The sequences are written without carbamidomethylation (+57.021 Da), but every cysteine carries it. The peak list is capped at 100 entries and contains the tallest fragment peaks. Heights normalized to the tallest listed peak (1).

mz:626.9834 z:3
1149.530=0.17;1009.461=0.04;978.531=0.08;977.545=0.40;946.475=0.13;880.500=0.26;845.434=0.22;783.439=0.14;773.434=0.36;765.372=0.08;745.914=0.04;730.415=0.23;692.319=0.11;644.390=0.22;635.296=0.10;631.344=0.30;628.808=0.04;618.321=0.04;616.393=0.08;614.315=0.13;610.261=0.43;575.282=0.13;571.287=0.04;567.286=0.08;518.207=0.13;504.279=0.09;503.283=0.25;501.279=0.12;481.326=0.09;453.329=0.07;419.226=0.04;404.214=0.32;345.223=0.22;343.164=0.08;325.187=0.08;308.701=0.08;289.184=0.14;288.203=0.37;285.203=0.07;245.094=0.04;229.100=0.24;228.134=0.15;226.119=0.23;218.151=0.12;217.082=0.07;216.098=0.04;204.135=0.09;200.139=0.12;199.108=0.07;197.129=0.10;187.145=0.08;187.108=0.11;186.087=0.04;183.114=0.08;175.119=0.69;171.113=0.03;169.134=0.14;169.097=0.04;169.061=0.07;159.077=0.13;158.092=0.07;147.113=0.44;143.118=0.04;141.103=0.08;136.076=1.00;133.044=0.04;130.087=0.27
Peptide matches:
#1 KRPVYECTDVQVDAAK (confidence 0.99)
Precursor mass error: -1.2 ppm
Intensity explained: 51%
Backbone bonds with an ion: 13 of 15
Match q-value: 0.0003
Observed mass: 1877.928 Da
Order not shown by the fragments: K1-R2, P3-V4
Fragment matches: 130.087 = y1-NH3, 133.044 = imm(C(cam)), 136.076 = imm(Y), 147.113 = y1, 169.134 = int. PV-CO, 197.129 = int. PV, 200.139 = y2-H2O, 217.082 = int. TD, 218.151 = y2, 228.134 = int. VQ, 285.203 = b2, 289.184 = y3, 343.164 = int. DVQ, 404.214 = y4, 453.329 = a4, 481.326 = b4, 503.283 = y5, 575.282 = b9++, 614.315 = y6-NH3, 616.393 = a5, 631.344 = y6, 644.390 = b5, 730.415 = y7, 773.434 = b6, 845.434 = y8, 946.475 = y9, 1149.530 = b9

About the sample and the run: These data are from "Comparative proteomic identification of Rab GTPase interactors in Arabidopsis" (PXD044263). The sample was taken from Arabidopsis thaliana. Recorded for this sample: strain: Col-0; material: roots; treatment: naphthyl acetic acid; dose: 5 µM; time: 3 days after treatment (17 days growth); medium: 0.3x Murashige and Skoog, 1% sucrose, liquid; extract: anti-GFP co-immunoprecipitation of crosslinked microsomes. Protein digestion was performed with trypsin. Spectrometer: Q Exactive.